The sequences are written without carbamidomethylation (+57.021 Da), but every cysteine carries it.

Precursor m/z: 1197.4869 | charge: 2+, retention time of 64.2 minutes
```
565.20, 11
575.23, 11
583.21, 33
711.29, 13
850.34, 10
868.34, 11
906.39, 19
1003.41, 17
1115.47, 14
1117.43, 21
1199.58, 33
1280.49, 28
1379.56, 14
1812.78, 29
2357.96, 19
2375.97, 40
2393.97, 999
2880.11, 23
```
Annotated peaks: {"p": 2393.97, "b5": 583.21, "y10": 1280.49, "y9": 1117.43, "y15++": 906.39, "y11": 1379.56, "y6": 711.29, "b8": 868.34, "b5-H2O": 565.20, "b8-H2O": 850.34}
Ranking:
1) YTTGCPSTFVYDYQMTSCGR - strong
PTMs: only the fixed ones | Observed mass: 2392.959 Da | Order not shown by the fragments: Y1-C5, P6-T8, D12-Q14, M15-R20

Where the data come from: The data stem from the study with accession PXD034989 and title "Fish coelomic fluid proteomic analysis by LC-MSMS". Protease: trypsin. Instrument for these spectra: timsTOF Pro.